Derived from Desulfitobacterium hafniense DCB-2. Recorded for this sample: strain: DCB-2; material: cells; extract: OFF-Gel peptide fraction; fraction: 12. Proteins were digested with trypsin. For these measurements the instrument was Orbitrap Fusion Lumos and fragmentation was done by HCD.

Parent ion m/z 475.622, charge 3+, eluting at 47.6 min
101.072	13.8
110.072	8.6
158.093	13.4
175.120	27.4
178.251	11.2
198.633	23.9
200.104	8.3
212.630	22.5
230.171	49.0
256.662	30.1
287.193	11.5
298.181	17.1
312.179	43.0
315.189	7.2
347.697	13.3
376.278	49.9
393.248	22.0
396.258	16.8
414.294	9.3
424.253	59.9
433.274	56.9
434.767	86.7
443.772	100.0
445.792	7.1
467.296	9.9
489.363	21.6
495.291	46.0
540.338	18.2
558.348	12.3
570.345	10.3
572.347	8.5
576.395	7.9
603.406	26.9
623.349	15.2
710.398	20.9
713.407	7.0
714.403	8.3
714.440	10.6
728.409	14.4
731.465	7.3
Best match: (tmt)-GHAQAQNLK(tmt)
Confidence in the match: 0.99
Modifications: a TMT 6/10/11-plex tag on the N-terminus and a TMT 6/10/11-plex tag on K9
Calculated mass: 1423.8301 Da
Share of listed intensity explained: 45%
Backbone bonds with an ion: 8 of 8
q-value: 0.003
Protein: Ketol-acid reductoisomerase (NADP(+)) (ilvC, B8FU98)
Observed mass: 1423.844 Da
Cleavage: one end was not made by the enzyme
Order not fixed by the main ion series: none
What each peak is:
| m/z | ion |
|---|---|
| 424.253 | b2+ |
| 376.278 | y1+ |
| 230.171 | whole tag |
| 495.291 | b3+ |
| 312.179 | b4++ |
| 603.406 | y3+ |
| 212.630 | b2++ |
| 489.363 | y2+ |
| 396.258 | a2+ |
| 623.349 | b4+ |
| 101.072 | immonium Q |
| 347.697 | b5++ |
| 287.193 | b1+ |
| 714.440 | y4-NH3+ |
| 467.296 | a3+ |
| 110.072 | immonium H |
| 731.465 | y4+ |